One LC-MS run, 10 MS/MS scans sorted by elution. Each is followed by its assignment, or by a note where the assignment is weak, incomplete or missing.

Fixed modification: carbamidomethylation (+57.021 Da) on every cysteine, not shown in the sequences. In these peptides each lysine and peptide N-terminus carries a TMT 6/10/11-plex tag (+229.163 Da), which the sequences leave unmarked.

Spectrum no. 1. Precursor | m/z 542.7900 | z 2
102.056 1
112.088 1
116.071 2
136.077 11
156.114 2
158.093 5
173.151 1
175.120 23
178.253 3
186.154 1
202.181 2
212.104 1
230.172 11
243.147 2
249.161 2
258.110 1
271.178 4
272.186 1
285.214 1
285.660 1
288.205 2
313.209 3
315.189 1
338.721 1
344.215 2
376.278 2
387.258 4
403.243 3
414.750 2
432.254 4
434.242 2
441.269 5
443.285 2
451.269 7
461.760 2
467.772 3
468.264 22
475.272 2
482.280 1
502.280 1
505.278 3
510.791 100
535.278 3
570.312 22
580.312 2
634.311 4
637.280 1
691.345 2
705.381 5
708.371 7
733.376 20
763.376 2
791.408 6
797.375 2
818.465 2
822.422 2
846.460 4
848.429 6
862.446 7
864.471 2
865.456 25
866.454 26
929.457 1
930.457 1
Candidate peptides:
1) M[Oxidation]TGDFIR | 0.60
Measured neutral mass: 1083.565 Da
Ions assigned:
imm(R-NH3)	112.09
y1-NH3	158.09
y1	175.12
tag ion	230.17
y2-NH3	271.18
y2	288.21
precursor-CH4SO++	510.79
b3	535.28
y6-NH3	691.35
y6	708.37
b5-CH4SO	733.38
b5	797.38
b6-CH4SO	846.46

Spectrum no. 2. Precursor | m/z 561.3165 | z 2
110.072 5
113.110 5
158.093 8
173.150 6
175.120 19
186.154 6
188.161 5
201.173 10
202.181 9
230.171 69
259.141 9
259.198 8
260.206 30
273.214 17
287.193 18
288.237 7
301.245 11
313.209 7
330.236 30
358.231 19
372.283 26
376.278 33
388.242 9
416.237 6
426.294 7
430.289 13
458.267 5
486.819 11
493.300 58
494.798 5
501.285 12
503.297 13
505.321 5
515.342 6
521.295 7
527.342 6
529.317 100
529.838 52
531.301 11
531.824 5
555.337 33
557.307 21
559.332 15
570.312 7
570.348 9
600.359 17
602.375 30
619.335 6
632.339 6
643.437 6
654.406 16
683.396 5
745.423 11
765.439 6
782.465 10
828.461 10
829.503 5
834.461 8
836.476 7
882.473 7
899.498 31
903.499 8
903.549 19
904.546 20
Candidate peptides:
1) M[Oxidation]IELNTR | 0.75
Measured neutral mass: 1120.618 Da
Ions assigned:
y1-NH3	158.09
y1	175.12
tag ion	230.17
y2-NH3	259.14
b2-CH4SO	426.29
y4	503.30
precursor-CH4SO++	529.32
b3-CH4SO	555.34
b3	619.34
y5	632.34
y6	745.42
b5-CH4SO	782.47
b5-H2O	828.46

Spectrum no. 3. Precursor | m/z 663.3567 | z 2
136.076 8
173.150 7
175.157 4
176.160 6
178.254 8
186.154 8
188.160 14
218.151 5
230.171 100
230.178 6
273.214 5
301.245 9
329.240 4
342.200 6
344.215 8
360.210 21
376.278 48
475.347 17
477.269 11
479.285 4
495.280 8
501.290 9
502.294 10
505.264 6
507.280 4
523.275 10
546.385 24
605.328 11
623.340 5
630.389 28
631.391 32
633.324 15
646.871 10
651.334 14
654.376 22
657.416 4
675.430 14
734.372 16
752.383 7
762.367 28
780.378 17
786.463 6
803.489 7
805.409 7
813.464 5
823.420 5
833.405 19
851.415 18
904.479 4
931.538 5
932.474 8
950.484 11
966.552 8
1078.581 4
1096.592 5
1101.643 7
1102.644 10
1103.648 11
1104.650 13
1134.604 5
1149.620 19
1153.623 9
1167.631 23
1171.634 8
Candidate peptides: no confident match
Measured neutral mass: 1324.699 Da

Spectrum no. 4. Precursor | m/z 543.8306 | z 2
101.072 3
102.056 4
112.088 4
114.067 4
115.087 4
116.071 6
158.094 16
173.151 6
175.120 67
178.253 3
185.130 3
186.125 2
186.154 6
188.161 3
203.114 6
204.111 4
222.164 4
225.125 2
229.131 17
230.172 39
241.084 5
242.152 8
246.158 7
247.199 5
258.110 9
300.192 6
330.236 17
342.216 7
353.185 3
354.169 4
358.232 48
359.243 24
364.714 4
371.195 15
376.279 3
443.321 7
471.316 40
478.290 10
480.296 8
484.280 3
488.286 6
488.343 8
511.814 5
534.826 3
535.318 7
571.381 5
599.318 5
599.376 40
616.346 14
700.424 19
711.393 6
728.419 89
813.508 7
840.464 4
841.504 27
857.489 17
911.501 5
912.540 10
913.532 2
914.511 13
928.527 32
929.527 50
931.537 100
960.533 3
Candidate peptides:
1) QIQELAR | 0.90
Molecular formula: C44[13C]4H84N13[15N]O14
Precursor mass error: +6.5 ppm
Matched intensity: 63%
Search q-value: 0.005
Source protein: Cobyrinic acid ac-diamide synthase (Dhaf_3793, B8FRP9)
Residues: 176-182
Measured neutral mass: 1085.647 Da
Order not shown by the fragments: none
Ions assigned:
imm(Q)	101.07
imm(E)	102.06
imm(R-NH3)	112.09
y1-NH3	158.09
y1	175.12
int. LA	185.13
y2-NH3	229.13
tag ion	230.17
int. IQ	242.15
y2	246.16
int. QE	258.11
a1	330.24
y3-NH3	342.22
int. IQE-H2O	353.19
b1	358.23
y3	359.24
int. IQE	371.20
a2	443.32
b2	471.32
int. IQEL	484.28
y4	488.29
precursor-H2O++	534.83
precursor-NH3++	535.32
a3	571.38
y5-NH3	599.32
b3	599.38
y5	616.35
a4	700.42
b4-NH3	711.39
b4	728.42
a5	813.51
b5	841.50
b6	912.54

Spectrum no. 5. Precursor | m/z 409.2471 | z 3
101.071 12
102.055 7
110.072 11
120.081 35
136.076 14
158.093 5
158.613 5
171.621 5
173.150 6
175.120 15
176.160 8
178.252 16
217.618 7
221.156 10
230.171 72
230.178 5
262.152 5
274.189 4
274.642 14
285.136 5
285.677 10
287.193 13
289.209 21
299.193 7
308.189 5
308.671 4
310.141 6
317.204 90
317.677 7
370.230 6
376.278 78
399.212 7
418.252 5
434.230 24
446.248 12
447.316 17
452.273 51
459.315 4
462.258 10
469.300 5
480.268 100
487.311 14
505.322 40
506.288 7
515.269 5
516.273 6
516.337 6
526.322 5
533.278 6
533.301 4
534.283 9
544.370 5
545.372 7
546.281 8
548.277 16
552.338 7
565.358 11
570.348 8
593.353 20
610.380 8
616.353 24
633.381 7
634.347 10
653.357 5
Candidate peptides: unknown
Measured neutral mass: 1224.719 Da

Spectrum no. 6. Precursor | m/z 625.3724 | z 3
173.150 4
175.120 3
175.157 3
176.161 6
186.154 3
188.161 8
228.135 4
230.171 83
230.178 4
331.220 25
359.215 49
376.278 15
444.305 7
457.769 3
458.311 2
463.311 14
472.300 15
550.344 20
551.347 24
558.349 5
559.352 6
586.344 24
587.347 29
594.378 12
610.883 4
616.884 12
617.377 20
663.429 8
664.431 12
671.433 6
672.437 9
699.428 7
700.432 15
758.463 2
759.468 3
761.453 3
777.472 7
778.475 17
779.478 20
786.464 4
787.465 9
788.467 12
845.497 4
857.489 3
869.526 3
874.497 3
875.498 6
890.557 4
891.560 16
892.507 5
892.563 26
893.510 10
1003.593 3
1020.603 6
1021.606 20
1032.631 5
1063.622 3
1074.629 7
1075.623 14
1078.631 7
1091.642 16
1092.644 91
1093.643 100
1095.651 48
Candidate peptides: none found
Measured neutral mass: 1873.095 Da
A peptide near this m/z would explain some peaks: ELNLSSK [z=2] - y1 376.28, y2 463.31, b2 472.30, y3 550.34, b3 586.34, y4 663.43, b4 699.43, y5 777.47, y6 890.56

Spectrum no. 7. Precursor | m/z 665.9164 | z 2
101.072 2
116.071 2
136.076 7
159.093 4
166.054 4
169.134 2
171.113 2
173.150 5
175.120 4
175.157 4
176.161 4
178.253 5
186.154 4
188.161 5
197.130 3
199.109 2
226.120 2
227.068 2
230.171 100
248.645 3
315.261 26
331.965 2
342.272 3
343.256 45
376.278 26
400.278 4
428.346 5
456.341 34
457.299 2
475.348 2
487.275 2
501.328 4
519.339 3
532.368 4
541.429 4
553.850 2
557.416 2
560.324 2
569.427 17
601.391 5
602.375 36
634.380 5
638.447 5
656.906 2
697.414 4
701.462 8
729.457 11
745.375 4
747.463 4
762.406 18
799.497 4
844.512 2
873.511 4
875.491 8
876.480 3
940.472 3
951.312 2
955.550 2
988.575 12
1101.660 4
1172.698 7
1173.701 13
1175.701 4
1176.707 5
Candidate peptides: not identified
Measured neutral mass: 1329.818 Da

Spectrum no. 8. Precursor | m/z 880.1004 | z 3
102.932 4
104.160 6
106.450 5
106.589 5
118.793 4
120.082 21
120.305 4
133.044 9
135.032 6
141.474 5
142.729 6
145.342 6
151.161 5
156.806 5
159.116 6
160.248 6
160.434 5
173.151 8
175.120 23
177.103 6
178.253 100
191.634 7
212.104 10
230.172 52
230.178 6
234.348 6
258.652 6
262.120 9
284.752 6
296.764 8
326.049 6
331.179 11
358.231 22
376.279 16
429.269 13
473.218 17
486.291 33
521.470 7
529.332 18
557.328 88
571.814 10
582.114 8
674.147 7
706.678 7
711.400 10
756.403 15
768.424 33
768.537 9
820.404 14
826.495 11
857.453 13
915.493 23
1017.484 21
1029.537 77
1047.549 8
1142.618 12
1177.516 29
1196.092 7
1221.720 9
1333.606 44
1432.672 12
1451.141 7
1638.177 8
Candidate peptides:
1) QAGAPGGFNIVGVCCTGNEVM[Oxidation]VR | 0.98
Molecular formula: C107[13C]4H181N32[15N]O35S3
Precursor mass error: +4.9 ppm
Matched intensity: 63%
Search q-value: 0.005
Source protein: Carbon monoxide dehydrogenase (Dhaf_3792, B8FRP8)
Residues: 282-304
Measured neutral mass: 2637.279 Da
Order not shown by the fragments: P5-G6, V11-T16, G17-V22
Ions assigned:
imm(F)	120.08
imm(C(cam))	133.04
y1	175.12
int. PGG	212.10
tag ion	230.17
int. GGF	262.12
b1	358.23
b2	429.27
int. PGGFN	473.22
b3	486.29
a4	529.33
b4	557.33
b6	711.40
y7-CH4SO	756.40
b7	768.42
y7	820.40
y8-CH4SO	857.45
b8	915.49
y9-CH4SO	1017.48
b9	1029.54
b10	1142.62
y10-CH4SO	1177.52
y12-CH4SO	1333.61
y13-CH4SO	1432.67

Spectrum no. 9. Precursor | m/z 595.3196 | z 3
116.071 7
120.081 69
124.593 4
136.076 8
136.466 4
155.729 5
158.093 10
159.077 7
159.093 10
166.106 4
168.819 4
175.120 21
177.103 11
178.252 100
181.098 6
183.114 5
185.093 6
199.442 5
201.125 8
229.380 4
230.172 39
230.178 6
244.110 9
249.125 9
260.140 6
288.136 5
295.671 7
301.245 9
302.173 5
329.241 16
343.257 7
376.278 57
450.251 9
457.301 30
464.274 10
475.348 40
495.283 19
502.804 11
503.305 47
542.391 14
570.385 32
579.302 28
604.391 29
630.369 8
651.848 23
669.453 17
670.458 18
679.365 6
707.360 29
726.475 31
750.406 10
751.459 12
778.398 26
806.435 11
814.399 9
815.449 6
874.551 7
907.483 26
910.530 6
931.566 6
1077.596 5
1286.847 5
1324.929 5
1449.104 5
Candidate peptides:
1) SFDQAVTGWIFQR | 0.95
Molecular formula: C80[13C]4H123N20[15N]O22
Precursor mass error: +6.4 ppm
Matched intensity: 31%
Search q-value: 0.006
Source protein: cysteine-S-conjugate beta-lyase (Dhaf_4223, B8FUG0)
Residues: 72-84
Measured neutral mass: 1782.937 Da
Order not shown by the fragments: S1-F2, G8-I10, F11-Q12
Ions assigned:
imm(F)	120.08
y1-NH3	158.09
imm(W)	159.09
y1	175.12
tag ion	230.17
y3	450.25
b2	464.27
b3	579.30
a4	679.37
b4	707.36
a5	750.41
b5	778.40
y6	806.44
y7	907.48
y9	1077.60
Another precursor seems to contribute: VQLVGFGTFEVK [z=3] - y1 376.28, b2 457.30, y2 475.35, b3 570.39, y3 604.39, b4 669.45, b5 726.48, y4 751.46

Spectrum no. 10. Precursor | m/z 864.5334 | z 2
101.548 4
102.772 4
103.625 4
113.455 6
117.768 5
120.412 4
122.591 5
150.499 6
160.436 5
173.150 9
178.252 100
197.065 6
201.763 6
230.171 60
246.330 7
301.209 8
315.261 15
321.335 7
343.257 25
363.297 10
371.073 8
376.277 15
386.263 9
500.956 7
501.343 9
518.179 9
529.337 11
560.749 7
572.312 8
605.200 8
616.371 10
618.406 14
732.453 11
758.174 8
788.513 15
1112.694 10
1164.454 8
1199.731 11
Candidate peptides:
1) LWSPNLAVLEK | 0.80
Measured neutral mass: 1727.052 Da
Ions assigned:
tag ion	230.17
a1	315.26
b1	343.26
y1	376.28
a2	501.34
b2	529.34
b3	616.37
y3	618.41
y5	788.51
y8	1112.69
y9	1199.73

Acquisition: Species: Desulfitobacterium hafniense DCB-2. Cell pellets sonicated, SDS-solubilised, FASP digestion with Lys-C/trypsin, TMT10plex labelling, pooled, OFF-Gel fractionation into 12 fractions; nano RP C18 LC on Orbitrap Fusion Lumos, top-speed DDA with HCD. Conditions of this sample: strain: DCB-2; material: cells; extract: OFF-Gel peptide fraction; fraction: 07. The proteins underwent trypsin digestion. The instrument was Orbitrap Fusion Lumos, and the fragmentation method was HCD.